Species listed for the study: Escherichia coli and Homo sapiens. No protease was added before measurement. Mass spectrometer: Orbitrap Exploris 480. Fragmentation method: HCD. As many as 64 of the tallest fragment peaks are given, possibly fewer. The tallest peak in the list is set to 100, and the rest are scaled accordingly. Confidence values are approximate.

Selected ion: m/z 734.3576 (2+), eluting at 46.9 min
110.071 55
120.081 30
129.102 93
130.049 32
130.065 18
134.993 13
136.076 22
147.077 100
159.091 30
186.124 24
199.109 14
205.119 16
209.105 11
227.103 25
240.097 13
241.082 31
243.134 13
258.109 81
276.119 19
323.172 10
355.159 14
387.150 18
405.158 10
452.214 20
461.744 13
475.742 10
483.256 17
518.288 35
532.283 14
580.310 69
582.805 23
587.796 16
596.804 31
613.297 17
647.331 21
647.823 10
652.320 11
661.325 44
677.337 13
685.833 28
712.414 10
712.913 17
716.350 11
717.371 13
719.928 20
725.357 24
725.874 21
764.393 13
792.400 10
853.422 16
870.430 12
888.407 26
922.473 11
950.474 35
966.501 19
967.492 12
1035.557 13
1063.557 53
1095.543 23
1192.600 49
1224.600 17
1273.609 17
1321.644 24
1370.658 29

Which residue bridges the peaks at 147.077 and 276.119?
The interval measures 129.042 and matches glutamate (E), residue mass 129.043.

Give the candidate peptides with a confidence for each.
PPGAEKPSWLEEQ 0.99

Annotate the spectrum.
130.049 -> y1-17, 147.077 -> y1, 159.091 -> imm(W), 243.134 -> internal LE, 258.109 -> y2-18, 276.119 -> y2, 323.172 -> b4, 355.159 -> internal PGAE, 387.150 -> y3-18, 405.158 -> y3, 452.214 -> b5, 475.742 -> b9^2+, 483.256 -> internal PGAEK, 532.283 -> b10^2+, 580.310 -> b6, 587.796 -> b11-18^2+, 596.804 -> b11^2+, 613.297 -> internal PSWLE, 652.320 -> b12-18^2+, 661.325 -> b12^2+, 685.833 -> y12^2+, 725.357 -> p-18^2+, 764.393 -> b8, 888.407 -> y7, 922.473 -> a9, 950.474 -> b9, 1035.557 -> a10, 1063.557 -> b10, 1192.600 -> b11, 1273.609 -> y11, 1321.644 -> b12, 1370.658 -> y12

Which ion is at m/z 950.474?
Ion: b9. m/z: 950.474. Corresponds to the first 9 residues (PPGAEKPSW), charge 1+.

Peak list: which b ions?
b4, b5, b6, b8, b9, b10, b11 and b12.

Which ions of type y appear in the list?
y1, y2, y3, y7, y11 and y12.

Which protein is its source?
Arfaptin-2 (ARFIP2, P53365, Homo sapiens), residues 329 to 341.